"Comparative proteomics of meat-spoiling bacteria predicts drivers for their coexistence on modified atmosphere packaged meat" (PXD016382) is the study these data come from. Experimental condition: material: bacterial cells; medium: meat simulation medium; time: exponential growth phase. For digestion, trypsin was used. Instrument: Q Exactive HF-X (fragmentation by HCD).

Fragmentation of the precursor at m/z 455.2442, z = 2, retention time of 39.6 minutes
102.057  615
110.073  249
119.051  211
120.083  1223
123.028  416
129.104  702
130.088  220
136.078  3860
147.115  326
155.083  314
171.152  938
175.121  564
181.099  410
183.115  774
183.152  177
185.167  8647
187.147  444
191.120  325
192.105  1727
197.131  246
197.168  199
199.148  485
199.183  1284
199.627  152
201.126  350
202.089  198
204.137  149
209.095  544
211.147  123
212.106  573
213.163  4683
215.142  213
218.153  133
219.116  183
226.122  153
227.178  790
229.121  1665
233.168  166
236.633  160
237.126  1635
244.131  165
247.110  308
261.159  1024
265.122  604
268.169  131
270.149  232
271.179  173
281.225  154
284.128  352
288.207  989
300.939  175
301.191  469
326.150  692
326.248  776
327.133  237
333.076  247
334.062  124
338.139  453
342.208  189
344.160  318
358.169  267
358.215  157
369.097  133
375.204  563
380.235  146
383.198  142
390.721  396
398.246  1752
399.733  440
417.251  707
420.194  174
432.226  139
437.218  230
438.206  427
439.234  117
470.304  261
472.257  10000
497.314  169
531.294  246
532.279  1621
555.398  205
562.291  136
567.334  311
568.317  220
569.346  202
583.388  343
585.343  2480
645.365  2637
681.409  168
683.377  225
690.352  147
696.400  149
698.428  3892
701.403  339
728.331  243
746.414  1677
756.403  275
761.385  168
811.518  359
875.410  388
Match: YTIDEIR [99%]
Error: +14.8 ppm
Share of listed intensity explained: 20%
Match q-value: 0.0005
Observed mass: 908.474 Da
Order not fixed by the main ion series: none
Peaks accounted for:
  102.057 Imm-E
  136.078 Imm-Y
  175.121 y1
  237.126 a2
  247.110 b2-H2O
  265.122 b2
  271.179 y2-NH3
  288.207 y2
  417.251 y3
  532.279 y4
  645.365 y5
  746.414 y6
Apparently also in the isolation window: VIILPNNK (2+, m/z 455.80): y1 147.115, b2 213.163, y2 261.159, b3 326.248, y3 375.204, y4 472.257, y5 585.343, y6 698.428, y7 811.518